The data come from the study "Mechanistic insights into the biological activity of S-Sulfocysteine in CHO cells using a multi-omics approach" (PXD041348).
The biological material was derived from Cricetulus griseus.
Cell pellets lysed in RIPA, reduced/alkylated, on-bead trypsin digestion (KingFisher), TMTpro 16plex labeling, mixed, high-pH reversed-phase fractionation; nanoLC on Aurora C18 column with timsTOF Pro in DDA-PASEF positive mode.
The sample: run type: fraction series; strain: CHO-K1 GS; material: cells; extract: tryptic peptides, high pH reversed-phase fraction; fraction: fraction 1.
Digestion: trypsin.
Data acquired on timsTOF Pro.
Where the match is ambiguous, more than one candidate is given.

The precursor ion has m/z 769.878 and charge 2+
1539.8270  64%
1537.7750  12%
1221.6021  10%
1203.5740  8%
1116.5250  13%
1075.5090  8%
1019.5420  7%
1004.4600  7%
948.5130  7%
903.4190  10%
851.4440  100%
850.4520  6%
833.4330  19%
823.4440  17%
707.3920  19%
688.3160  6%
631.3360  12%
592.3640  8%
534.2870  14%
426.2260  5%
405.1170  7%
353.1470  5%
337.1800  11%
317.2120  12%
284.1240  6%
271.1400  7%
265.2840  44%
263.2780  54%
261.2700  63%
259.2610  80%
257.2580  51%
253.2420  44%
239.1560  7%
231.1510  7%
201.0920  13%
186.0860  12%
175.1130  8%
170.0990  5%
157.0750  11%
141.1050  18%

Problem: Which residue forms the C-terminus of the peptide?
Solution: A (alanine).

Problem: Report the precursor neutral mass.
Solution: 1537.741 Da = 2 × (m/z − 1.00728).

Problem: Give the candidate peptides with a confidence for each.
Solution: (+304.21)-SLSDGSPADSVEA
P(correct): 0.99

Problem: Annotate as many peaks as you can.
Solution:
- y7, 688.3160
- b3, 592.3640
- b4, 707.3920
- b6, 851.4440
- b7, 948.5130
- b8, 1019.5420
- b10, 1221.6021
- b6-H2O, 833.4330
- b10-H2O, 1203.5740
- int PAD, 284.1240

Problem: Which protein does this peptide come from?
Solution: Nucleosome assembly protein 1-like 4 (Nap1l4, A0A8C2MEZ2), residues 5 to 17.

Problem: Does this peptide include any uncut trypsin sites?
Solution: No, none.